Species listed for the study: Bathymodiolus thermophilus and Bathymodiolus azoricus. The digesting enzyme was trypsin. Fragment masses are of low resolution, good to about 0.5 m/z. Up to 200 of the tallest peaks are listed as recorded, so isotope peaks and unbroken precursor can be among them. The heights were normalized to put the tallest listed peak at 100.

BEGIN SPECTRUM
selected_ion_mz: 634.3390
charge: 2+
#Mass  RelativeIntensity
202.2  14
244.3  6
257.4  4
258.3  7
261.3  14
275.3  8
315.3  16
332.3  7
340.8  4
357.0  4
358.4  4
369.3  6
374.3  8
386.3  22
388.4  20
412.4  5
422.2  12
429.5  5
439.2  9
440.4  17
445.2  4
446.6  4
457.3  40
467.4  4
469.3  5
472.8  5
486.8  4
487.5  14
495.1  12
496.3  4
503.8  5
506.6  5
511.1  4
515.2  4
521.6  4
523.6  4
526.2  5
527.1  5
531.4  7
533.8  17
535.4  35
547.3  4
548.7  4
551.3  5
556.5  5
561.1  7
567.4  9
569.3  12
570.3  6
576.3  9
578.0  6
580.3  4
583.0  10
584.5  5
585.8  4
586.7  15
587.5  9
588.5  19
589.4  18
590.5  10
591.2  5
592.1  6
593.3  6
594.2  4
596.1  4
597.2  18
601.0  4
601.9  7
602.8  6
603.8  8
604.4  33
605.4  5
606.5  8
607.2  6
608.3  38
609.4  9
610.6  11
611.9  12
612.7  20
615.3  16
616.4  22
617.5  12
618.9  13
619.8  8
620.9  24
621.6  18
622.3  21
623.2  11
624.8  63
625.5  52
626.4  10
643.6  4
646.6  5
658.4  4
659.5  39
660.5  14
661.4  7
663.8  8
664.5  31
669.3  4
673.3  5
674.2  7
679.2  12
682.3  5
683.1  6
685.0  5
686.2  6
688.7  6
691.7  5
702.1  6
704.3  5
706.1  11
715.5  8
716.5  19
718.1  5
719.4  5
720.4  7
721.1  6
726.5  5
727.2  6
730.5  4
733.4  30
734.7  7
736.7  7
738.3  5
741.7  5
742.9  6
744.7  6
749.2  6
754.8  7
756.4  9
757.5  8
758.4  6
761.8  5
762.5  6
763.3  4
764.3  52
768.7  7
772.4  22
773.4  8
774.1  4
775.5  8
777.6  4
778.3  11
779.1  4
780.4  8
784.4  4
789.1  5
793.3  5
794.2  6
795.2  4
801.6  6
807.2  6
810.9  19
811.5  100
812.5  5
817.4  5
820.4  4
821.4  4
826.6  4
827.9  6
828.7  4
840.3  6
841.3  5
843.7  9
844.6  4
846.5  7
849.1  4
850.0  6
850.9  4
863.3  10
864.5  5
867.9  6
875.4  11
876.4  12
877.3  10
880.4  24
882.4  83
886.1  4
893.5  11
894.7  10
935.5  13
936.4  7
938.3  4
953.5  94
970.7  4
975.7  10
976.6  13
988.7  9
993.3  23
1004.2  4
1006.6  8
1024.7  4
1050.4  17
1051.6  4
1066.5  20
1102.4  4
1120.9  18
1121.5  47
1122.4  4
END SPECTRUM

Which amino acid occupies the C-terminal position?
Residue: lysine (K).

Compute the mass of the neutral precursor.
Multiplying (m/z − 1.00728) by 2 gives a neutral mass of 1266.663 Da.

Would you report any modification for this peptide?
No modifications to list.

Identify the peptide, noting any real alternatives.
- SNIAAFEFIQK, 0.99

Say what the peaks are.
202.2 b2, 275.3 y2, 315.3 b3, 386.3 b4, 388.4 y3, 439.2 b5-H2O, 457.3 b5, 535.4 y4, 604.4 b6, 605.4 b6 M+1, 625.5 p-H2O^2, 664.5 y5, 733.4 b7, 811.5 y6, 812.5 y6 M+1, 880.4 b8, 882.4 y7, 953.5 y8, 976.6 b9-NH3, 993.3 b9, 1066.5 y9, 1121.5 b10, 1122.4 b10 M+1

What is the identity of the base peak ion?
Peak at m/z 811.5, assigned y6: the last 6 residues (FEFIQK), charge 1+.

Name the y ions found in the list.
y2, y3, y4, y5, y6, y7, y8 and y9.

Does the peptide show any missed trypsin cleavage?
It has none.